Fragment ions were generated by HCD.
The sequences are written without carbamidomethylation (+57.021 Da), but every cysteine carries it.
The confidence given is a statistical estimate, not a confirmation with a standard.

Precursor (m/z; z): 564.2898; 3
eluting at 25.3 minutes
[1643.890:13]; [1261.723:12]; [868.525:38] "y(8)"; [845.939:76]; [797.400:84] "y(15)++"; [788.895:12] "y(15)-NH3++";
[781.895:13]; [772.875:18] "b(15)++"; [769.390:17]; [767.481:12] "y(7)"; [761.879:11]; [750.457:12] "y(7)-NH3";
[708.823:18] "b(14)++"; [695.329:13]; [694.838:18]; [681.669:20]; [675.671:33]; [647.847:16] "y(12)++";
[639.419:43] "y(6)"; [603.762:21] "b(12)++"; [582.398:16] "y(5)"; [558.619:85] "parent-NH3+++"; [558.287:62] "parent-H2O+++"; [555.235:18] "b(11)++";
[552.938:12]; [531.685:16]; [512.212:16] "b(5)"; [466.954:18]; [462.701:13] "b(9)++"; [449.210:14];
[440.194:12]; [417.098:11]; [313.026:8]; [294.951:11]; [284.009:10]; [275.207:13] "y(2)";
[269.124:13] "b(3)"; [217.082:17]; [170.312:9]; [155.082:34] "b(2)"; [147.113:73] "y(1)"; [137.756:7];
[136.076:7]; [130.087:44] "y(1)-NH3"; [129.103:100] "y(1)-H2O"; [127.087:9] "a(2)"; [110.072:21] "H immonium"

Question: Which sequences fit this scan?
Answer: PGNQDSSHTQGPPLKK (prob. 99%)

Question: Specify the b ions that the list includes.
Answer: b2, b3, b5, b9, b11, b12, b14 and b15.